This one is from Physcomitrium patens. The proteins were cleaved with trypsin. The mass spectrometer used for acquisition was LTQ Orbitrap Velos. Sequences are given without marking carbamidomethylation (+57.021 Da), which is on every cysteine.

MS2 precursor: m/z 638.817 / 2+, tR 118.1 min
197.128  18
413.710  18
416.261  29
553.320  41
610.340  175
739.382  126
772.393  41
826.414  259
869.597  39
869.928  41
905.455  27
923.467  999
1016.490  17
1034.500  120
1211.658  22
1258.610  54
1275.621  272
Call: (pyro)-QIEPSEGHQLR
Reliability: 0.99
Alternative assignments: none close
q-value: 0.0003
Organism: Physcomitrium patens
Neutral mass: 1275.619 Da
Residues the ladder does not order: Q1-E3, Q9-R11
Identified fragments: a2+ = 197.128, y7++ = 413.710, y3+ = 416.261, y4+ = 553.320, y5+ = 610.340, y6+ = 739.382, y7+ = 826.414, y8-H2O+ = 905.455, y8+ = 923.467, y9-H2O+ = 1034.500